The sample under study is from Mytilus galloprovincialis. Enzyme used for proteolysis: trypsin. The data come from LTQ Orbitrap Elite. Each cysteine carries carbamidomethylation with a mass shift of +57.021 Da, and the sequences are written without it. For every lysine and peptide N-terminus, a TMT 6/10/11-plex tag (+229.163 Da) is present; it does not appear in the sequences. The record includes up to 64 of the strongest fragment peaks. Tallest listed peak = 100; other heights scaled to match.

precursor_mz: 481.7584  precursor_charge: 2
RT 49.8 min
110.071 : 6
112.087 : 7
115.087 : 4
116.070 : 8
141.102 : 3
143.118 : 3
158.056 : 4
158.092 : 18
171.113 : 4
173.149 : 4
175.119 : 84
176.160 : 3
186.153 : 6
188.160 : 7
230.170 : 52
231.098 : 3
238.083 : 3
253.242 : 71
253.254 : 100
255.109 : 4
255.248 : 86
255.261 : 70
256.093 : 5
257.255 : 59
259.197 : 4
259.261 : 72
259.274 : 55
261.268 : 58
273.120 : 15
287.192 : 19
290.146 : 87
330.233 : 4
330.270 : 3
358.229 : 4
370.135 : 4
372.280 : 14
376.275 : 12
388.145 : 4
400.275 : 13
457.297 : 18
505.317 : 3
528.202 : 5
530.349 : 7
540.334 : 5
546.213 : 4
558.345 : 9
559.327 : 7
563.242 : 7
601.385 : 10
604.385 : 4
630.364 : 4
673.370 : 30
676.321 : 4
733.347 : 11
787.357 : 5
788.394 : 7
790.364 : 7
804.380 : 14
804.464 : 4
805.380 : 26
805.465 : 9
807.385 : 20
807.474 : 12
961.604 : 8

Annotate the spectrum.
y2 290.146 | y1 175.119 | tag ion 230.170 | b5 673.370 | b1 287.192 | y1-NH3 158.092 | b3 457.297 | y2-NH3 273.120 | a2 372.280 | b2 400.275 | b4 558.345 | y5 563.242 | a4 530.349 | imm R-NH3 112.087 | b6 788.394 | b4-H2O 540.334 | y5-NH3 546.213 | y6 676.321 | a1 259.197 | y3-NH3 388.145

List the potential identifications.
GLGTDDR, 0.99

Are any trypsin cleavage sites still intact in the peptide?
There are none.

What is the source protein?
Annexin (MGAL_10B077544, A0A8B6CAA6), residues 428 to 434.